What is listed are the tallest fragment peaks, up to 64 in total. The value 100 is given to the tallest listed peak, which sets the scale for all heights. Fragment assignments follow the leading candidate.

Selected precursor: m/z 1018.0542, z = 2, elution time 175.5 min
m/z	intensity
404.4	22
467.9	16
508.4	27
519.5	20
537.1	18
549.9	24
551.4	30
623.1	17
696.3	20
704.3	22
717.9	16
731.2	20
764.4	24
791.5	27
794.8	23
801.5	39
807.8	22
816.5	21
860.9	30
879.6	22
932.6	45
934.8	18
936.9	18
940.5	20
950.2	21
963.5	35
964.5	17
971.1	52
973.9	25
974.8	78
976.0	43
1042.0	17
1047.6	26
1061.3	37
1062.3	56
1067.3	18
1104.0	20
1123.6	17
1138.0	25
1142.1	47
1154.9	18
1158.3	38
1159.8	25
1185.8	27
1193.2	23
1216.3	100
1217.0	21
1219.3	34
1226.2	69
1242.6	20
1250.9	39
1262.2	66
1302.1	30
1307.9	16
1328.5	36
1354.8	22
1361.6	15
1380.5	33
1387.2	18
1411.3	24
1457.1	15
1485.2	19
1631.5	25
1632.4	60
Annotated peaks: 404.4: y4; 551.4: y5 +F; 860.9: y8 +PVL; 974.8: y9 +N; 1217.0: y11 +LE; 932.6: b8; 801.5: b7-H2O; 1354.8: b12-NH3; 791.5: a7
Candidate sequences:
1. AFQVLMELENPVLFSLGK (90%)
Chemical formula: C95H151N21O26S; Calculated mass: 2034.0860 Da; Share of listed intensity explained: 17%; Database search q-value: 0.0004; Protein: Phospholysine phosphohistidine inorganic pyrophosphate phosphatase (LHPP, Q0VD18); Position in protein: 138-155; Species: Bos taurus; Measured neutral mass: 2034.094 Da

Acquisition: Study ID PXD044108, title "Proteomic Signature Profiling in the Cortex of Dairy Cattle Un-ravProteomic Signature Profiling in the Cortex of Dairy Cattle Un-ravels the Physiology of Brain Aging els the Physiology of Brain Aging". Species of origin: Bos taurus. Experimental condition: material: brain cortex; health: healthy; treatment: adult (7-12 years). Proteins were subjected to digestion with trypsin. The instrument was LTQ Orbitrap, and the fragmentation method was CID. Fragment masses are of low resolution, good to about 0.5 m/z.